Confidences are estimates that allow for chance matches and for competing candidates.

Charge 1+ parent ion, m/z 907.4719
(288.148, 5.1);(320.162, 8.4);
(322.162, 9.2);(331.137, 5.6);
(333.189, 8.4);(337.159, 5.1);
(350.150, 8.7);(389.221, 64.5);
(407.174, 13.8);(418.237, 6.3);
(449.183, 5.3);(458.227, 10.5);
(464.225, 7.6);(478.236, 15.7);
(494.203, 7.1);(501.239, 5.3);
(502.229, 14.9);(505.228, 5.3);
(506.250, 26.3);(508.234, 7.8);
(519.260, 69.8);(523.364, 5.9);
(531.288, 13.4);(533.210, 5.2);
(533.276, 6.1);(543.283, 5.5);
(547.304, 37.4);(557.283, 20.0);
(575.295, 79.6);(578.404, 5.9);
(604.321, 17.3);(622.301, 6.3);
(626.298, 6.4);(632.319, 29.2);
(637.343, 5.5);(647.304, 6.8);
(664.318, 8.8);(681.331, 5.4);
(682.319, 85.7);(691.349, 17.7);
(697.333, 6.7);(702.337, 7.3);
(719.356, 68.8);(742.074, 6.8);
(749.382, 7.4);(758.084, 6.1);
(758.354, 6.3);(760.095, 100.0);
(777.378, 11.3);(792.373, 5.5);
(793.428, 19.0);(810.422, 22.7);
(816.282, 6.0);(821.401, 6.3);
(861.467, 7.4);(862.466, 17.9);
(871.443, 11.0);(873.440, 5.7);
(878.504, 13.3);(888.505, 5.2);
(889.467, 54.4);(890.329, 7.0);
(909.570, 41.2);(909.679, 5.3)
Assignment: PKYWGSGL
Confidence in the match: 99%
Modified residues: none
Formula: C44H62N10O11
Calculated monoisotopic mass: 906.4600 Da
Mass error: +5.1 ppm
Share of listed intensity explained: 56%
Bonds covered: 6 of 7
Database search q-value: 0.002
Protein's organism: Homo sapiens
Neutral mass: 906.465 Da
Residues whose order the peaks leave open: G7-L8
Identified fragments: internal YW-CO at 322.162, internal WGS at 331.137, y4 at 333.189, internal YW at 350.150, b3 at 389.221, internal YWG at 407.174, internal YWGS at 494.203, y5-H2O at 501.239, y5 at 519.260, a4 at 547.304, b4-H2O at 557.283, b4 at 575.295, a5 at 604.321, b5 at 632.319, y6-H2O at 664.318, y6 at 682.319, b6-NH3 at 702.337, b6 at 719.356, b7-H2O at 758.354, y7 at 810.422, prec-H2O at 889.467

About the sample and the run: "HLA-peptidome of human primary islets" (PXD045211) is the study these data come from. Taxon: Homo sapiens. Digestion enzyme: none used. Measured on timsTOF SCP.